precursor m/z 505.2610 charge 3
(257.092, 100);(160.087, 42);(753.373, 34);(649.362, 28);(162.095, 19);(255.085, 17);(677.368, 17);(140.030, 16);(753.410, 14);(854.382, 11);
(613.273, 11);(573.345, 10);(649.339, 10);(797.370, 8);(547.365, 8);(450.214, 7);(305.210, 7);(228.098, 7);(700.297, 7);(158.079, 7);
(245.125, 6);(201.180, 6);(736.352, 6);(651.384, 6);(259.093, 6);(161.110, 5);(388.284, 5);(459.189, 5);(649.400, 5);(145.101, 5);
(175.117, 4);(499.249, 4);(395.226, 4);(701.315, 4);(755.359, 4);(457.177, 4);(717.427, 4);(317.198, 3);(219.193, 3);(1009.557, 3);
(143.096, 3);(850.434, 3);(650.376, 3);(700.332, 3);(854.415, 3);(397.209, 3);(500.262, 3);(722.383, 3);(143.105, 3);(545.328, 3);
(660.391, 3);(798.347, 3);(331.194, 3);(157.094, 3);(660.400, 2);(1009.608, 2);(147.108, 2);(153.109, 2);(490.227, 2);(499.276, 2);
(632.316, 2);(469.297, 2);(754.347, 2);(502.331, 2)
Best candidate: (+42.01)-ANK(+304.21)GPSYGMSR (90%)
Modifications: acetylation on the N-terminus and an iTRAQ 8-plex tag on K3
Theoretical neutral mass: 1512.7662 Da
Explained intensity: 14%
Cleavages seen: 7 of 10
Precursor neutral mass: 1512.761 Da
Ion assignments: y1 (175.117); b2 (228.098); y2-17 (245.125); whole tag (305.210); y4 (450.214); y5 (613.273); b3 (660.400); y6 (700.297); b4 (717.427); y7 (797.370); y8 (854.382)

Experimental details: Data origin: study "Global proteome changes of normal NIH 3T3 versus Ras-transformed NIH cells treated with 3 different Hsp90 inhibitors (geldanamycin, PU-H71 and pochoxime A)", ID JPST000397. organism=Mus musculus. Conditions of this sample: material: cultured fibroblast cells; time: 24 h treatment; medium: DMEM with 10% fetal bovine serum; mixed in run: normal NIH-3T3 and Ras-transformed NIH-3T3 cells treated with vehicle (DMSO), geldanamycin, PU-H71 or pochoxime A. Proteins were proteolysed with trypsin. MS/MS acquired on TripleTOF 5600.